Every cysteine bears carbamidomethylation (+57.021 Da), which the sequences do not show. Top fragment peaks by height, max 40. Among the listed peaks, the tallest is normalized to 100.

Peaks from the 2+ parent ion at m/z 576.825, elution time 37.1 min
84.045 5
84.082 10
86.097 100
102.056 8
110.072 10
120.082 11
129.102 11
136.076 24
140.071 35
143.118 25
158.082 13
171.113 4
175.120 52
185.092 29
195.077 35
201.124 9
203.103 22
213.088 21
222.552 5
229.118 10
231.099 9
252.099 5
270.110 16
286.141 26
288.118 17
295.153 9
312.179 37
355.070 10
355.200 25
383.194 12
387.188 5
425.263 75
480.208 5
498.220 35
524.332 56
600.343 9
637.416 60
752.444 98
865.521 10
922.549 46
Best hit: ETGLDLVLHR
Certainty: secure, 99%
Taxon: Sordaria macrospora
Measured neutral mass: 1151.635 Da
Matched peaks: 84.045 -> imm E-H2O; 86.097 -> imm L/I; 102.056 -> a1; 110.072 -> imm H; 143.118 -> int(GL-CO); 171.113 -> int(GL); 175.120 -> y1; 201.124 -> int(LD-CO); 203.103 -> a2; 213.088 -> b2-H2O; 229.118 -> int(LD); 231.099 -> b2; 270.110 -> b3-H2O; 286.141 -> int(GLD); 288.118 -> b3; 295.153 -> y2-NH3; 312.179 -> y2; 383.194 -> b4-H2O; 387.188 -> int(TGLD); 425.263 -> y3; 498.220 -> b5-H2O; 524.332 -> y4; 637.416 -> y5; 752.444 -> y6; 865.521 -> y7; 922.549 -> y8

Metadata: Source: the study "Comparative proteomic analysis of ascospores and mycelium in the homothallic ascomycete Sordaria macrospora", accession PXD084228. Source species: Sordaria macrospora. Sample details: genotype: wild type; medium: SWG medium. Proteins were cut into peptides with trypsin. Mass spectrometer Q Exactive HF, fragmentation HCD.